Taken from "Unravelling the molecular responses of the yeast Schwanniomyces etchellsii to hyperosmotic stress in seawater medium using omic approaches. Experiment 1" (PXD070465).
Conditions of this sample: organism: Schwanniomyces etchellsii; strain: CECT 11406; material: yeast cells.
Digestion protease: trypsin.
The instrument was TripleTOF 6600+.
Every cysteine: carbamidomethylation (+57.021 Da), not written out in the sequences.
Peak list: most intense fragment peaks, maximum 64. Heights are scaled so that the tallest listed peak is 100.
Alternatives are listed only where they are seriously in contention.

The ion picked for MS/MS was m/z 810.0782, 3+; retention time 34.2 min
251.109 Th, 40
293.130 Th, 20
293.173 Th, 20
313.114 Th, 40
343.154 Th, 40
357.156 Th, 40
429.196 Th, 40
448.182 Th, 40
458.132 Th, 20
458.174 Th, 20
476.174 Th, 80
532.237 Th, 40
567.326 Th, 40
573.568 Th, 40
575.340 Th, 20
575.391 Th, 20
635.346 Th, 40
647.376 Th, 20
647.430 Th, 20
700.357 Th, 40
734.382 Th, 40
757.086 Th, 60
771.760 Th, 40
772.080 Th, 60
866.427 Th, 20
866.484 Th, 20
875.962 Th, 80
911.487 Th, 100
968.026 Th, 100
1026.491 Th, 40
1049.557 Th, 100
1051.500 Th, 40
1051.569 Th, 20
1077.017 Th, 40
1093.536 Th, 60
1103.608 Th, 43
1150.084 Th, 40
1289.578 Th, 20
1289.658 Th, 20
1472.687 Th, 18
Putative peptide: ENSYLASLEAIDAKNSFLDSLK
Confidence: 90%
Chemical formula: C107H170N26O38; Precursor mass error: -1.7 ppm; Explained intensity: 39%; Cleavages seen: 7 of 21; Observed mass: 2427.213 Da
Peak identities:
y(17)^2	911.487
y(18)^2	968.026
y(19)^2	1049.557
b(4)-18	476.174
y(16)^2	875.962
b(3)-18	313.114
EAID internal	429.196
y(21)^2	1150.084
y(5)	575.340
y(9)	1051.569
b(12)-17	1289.578